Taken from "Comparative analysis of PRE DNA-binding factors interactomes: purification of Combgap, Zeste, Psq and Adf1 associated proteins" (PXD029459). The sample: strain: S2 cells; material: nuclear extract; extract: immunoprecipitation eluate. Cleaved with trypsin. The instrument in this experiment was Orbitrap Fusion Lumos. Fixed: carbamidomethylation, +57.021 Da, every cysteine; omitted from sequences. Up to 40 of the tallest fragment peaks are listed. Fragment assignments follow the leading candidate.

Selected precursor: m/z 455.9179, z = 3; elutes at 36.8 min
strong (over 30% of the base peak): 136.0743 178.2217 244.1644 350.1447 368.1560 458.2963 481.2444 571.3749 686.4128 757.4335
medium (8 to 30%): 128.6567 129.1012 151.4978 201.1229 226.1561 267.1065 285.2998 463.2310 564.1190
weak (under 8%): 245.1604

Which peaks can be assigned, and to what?
y1-H2O = 129.1012, y2-H2O = 226.1561, y2 = 244.1644, b2 = 267.1065, b3-H2O = 350.1447, b3 = 368.1560, y4 = 458.2963, b4-H2O = 463.2310, b4 = 481.2444, y5 = 571.3749, y6 = 686.4128, y7 = 757.4335

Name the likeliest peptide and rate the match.
EHTIQADLTLPK
Probability correct: 99%
Next best: none close

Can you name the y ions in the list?
y2, y4, y5, y6 and y7.

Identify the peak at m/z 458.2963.
The annotation at m/z 458.2963 is y4, which stands for the last 4 residues (TLPK), charge 1+.

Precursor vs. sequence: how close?
Error in ppm: +1.4 (calculated m/z 455.9173).